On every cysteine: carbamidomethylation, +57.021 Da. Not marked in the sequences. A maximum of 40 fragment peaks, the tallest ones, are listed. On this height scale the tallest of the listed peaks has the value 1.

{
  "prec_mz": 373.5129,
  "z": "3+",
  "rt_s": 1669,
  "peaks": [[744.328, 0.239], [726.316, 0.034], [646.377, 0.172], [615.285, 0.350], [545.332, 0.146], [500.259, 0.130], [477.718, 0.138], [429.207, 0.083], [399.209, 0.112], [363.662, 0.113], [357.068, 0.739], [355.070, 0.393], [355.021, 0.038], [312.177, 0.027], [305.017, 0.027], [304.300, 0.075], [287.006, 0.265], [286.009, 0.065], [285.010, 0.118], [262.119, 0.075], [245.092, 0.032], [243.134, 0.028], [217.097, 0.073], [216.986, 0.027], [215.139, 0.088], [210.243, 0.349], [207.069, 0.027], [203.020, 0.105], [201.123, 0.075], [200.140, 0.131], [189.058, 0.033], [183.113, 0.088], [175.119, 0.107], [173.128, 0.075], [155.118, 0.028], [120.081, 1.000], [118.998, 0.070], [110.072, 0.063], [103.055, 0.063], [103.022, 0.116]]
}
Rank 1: FNLEDTSHR (very high)
PTMs: none; Calculated monoisotopic mass: 1117.5152 Da; Mass error: +1.5 ppm; Bond coverage: 7 of 8; Source protein: DBF4-type zinc finger-containing protein 2 (ZDBF2, Q9HCK1); Residues: 1667-1675; Protein's organism: Homo sapiens
Matched peaks:
immonium F: 120.081
y5: 615.285
y6: 744.328
y8-NH3^2+: 477.718
y4: 500.259
y6-H2O^2+: 363.662
y3: 399.209
y1: 175.119
int(LE-CO): 215.139
y7^2+: 429.207
b2: 262.119
immonium H: 110.072
y6-H2O: 726.316
b2-NH3: 245.092
int(LE): 243.134
y2: 312.177

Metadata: The sample was obtained from Homo sapiens. Cleavage enzyme: trypsin. Which fragmentation method? HCD.